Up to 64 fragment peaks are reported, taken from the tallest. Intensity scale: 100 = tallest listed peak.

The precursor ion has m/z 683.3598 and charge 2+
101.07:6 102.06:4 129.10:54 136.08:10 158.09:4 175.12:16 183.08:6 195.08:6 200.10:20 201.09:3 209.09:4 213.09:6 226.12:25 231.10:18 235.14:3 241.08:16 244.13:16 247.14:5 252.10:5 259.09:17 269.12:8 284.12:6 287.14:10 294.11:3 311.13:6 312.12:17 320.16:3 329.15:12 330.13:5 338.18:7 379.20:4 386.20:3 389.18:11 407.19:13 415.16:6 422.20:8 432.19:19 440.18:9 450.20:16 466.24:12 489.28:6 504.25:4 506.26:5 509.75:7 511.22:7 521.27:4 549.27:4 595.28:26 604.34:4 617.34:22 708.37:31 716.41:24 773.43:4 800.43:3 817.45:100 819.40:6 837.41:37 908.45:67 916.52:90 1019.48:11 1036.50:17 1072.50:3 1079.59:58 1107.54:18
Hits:
- [+43.0058]-DKYVTVQNTVR, 80%
Measured neutral mass: 1364.705 Da
Explained peaks: 101.07 [Imm-Q]; 136.08 [Imm-Y]; 158.09 [y1-NH3+]; 175.12 [y1+]; 269.12 [b2-H2O+]; 287.14 [b2+]; 422.20 [a3+]; 432.19 [b3-H2O+]; 450.20 [b3+]; 489.28 [y4+]; 521.27 [a4+]; 549.27 [b4+]; 604.34 [y10++]; 617.34 [y5+]; 716.41 [y6+]; 800.43 [y7-NH3+]; 817.45 [y7+]; 916.52 [y8+]; 1079.59 [y9+]

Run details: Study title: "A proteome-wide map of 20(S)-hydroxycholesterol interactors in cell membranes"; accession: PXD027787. The biological material was derived from Mus musculus. Recorded for this sample: strain: NIH3T3; material: cell lysate; extract: biotinylated 20(S)-hydroxycholesterol probe pulldown. Proteolysis: trypsin. Fragmentation was carried out by HCD.